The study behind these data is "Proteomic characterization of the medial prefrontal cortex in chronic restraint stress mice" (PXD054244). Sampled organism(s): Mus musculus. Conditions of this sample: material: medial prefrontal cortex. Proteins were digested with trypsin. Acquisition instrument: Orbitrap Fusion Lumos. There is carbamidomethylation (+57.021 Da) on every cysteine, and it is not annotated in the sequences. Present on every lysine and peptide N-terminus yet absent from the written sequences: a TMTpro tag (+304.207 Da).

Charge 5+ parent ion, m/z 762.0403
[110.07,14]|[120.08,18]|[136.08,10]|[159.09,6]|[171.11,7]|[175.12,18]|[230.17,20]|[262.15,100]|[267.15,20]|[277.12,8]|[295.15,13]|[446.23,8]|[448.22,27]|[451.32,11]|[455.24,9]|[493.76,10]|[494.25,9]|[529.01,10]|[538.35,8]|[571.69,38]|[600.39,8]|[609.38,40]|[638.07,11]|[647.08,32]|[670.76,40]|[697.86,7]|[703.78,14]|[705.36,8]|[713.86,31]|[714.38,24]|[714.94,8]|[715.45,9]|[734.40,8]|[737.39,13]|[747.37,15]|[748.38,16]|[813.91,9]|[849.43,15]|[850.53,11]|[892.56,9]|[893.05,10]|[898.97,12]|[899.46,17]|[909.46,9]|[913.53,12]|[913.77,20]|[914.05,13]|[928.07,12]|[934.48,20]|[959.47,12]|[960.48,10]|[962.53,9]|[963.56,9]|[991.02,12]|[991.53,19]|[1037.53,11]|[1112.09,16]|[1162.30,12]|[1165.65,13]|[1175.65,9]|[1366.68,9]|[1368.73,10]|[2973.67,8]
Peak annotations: 171.11 is internal-AV, 175.12 is y1, 262.15 is y2, 448.22 is y4, 571.69 is b7+++, 609.38 is b8+++, 647.08 is b9+++, 670.76 is b10+++, 703.78 is b11+++, 705.36 is y13-NH3++, 713.86 is y13++, 747.37 is y7, 813.91 is y15++, 849.43 is y16++, 898.97 is y17++, 934.48 is y18++, 991.02 is y19++, 1112.09 is y21++
Likeliest peptide: KGEKLDEILAVAAEPTLRPDIADADSR
Confidence: 0.90
Modified residues: only the fixed ones
Formula: C148[13C]21H284N38[15N]6O53
Calculated monoisotopic mass: 3805.1407 Da
Precursor mass error: +6.4 ppm
Bond coverage: 12 of 26
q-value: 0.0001
Source protein: SH3 and multiple ankyrin repeat domains protein 3 (Shank3, Q4ACU6)